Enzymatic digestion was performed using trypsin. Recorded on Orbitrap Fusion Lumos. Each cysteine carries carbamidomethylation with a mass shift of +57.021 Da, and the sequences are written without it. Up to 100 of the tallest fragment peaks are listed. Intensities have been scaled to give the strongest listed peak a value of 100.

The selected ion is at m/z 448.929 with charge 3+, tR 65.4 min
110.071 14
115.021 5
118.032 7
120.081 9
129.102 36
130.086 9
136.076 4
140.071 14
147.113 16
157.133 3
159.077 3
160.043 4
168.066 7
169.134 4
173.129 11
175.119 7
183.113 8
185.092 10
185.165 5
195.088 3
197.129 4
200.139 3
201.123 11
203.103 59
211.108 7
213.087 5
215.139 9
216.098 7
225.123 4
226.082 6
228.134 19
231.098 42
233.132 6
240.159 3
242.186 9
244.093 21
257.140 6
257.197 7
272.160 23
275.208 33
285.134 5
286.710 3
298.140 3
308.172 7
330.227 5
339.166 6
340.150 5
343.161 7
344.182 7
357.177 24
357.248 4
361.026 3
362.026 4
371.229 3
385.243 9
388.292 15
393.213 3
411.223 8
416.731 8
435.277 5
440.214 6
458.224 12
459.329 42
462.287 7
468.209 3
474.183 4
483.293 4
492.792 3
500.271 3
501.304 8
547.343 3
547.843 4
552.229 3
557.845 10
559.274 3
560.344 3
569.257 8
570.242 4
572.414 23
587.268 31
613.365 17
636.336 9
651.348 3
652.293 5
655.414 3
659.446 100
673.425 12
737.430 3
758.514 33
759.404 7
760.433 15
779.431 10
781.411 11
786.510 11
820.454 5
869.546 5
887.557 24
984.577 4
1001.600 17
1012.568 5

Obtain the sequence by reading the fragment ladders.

Precursor (3+) at m/z 448.929: neutral mass 1343.765 Da.

y series, read from the C-terminus, starting from water plus a proton (19.018):
y1 147.113: +128.095 = K
y2 275.208: +128.095 = K
y3 388.292: +113.084 = L/I
y4 459.329: +71.037 = A
y5 572.414: +113.085 = L/I
y6 659.446: +87.032 = S
y7 758.514: +99.068 = V
y8 887.557: +129.043 = E
y9 1001.600: +114.043 = N
The gap from the last y ion to the whole peptide (MH+) is 343.17, which corresponds to residues left unassigned

b ladder, read from the N-terminal end, beginning with a proton (1.007):
b2 231.098: +230.091 = a gap (could be E + T, or M + V, in either order)
b3 344.182: +113.084 = L/I
b4 458.224: +114.042 = N
b5 587.268: +129.044 = E

The steps fix <gap 230.091>LNEVSLALKK, where a mass stands for residues that they leave open. L stands for leucine or isoleucine, which have the same mass.

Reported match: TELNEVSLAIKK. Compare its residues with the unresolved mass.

The gap of 230.091 is TE, calculated 230.090.
Peptide mass: 1343.766 Da (calculated).

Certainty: confident
Ion assignments:
  129.102 y1-H2O
  130.086 y1-NH3
  147.113 y1
  173.129 int(SL-CO)
  183.113 int(SL-H2O)
  200.139 int(LN-CO)
  201.123 int(SL)
  203.103 a2
  213.087 b2-H2O
  216.098 int(NE-CO)
  226.082 int(NE-H2O)
  228.134 int(LN)
  231.098 b2
  242.186 int(IK)
  244.093 int(NE)
  257.197 y2-H2O
  272.160 int(SLA)
  275.208 y2
  286.710 y5 2+
  330.227 y6 2+
  339.166 int(ELN-H2O)
  343.161 int(NEV)
  344.182 b3
  357.177 int(ELN)
  371.229 int(VSLA)
  385.243 int(SLAI)
  388.292 y3
  435.277 y8-H2O 2+
  440.214 b4-H2O
  458.224 b4
  459.329 y4
  492.792 y9-NH3 2+
  501.304 y9 2+
  557.845 y10 2+
  559.274 a5
  569.257 b5-H2O
  570.242 b5-NH3
  572.414 y5
  587.268 b5
  613.365 y11-H2O 2+
  659.446 y6
  758.514 y7
  869.546 y8-H2O
  887.557 y8
  984.577 y9-NH3
  1001.600 y9